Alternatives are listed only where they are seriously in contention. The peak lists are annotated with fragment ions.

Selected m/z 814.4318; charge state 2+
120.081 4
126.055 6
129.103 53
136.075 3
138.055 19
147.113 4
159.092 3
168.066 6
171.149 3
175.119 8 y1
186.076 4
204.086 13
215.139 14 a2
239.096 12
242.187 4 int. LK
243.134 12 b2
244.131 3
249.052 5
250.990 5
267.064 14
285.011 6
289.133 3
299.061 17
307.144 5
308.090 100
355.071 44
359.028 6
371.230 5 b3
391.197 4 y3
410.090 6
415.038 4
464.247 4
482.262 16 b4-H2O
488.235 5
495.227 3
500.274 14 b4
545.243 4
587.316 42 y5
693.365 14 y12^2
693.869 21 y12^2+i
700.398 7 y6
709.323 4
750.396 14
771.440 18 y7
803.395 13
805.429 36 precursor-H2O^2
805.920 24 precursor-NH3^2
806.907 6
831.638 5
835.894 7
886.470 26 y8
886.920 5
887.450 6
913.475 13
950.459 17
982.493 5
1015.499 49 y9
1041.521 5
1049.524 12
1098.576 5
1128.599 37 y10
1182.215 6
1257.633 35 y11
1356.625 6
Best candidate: ELKEIEDALPVTDR
How sure: 99%
Monoisotopic mass: 1626.8465 Da
Intensity explained: 44%
Observed mass: 1626.849 Da

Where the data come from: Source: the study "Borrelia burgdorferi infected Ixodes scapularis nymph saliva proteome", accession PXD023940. Recorded for this sample: organism: Ixodes scapularis; material: saliva. Digestion enzyme: trypsin. Instrument | Q Exactive.